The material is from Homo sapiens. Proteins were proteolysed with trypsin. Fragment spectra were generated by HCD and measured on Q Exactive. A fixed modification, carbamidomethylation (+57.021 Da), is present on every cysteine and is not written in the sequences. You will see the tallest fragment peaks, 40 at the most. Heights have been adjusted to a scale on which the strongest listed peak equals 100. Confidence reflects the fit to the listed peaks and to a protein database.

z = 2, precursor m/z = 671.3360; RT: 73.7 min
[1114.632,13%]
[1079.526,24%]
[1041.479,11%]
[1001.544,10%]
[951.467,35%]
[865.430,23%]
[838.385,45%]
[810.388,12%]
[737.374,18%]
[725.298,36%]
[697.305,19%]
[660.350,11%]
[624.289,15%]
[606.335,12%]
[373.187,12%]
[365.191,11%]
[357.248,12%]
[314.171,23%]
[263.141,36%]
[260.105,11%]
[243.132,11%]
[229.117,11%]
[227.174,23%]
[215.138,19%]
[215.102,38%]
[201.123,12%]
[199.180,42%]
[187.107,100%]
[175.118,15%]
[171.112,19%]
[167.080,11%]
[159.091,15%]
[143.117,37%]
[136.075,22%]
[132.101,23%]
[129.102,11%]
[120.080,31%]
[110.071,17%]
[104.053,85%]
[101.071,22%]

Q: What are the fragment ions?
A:
ion	m/z
a2	187.107
imm M	104.053
b7	838.385
internal LL-CO	199.180
b2	215.102
y2	263.141
b6	725.298
b8	951.467
b9	1079.526
y1	132.101
internal LL	227.174
imm Q	101.071
a6	697.305
imm H	110.071
a7	810.388
y3-H2O	373.187
internal MQ	260.105
internal NHL	365.191

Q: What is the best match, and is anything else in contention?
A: DVMQNHLLQML - almost certain, 99%

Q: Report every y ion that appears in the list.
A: y1 and y2.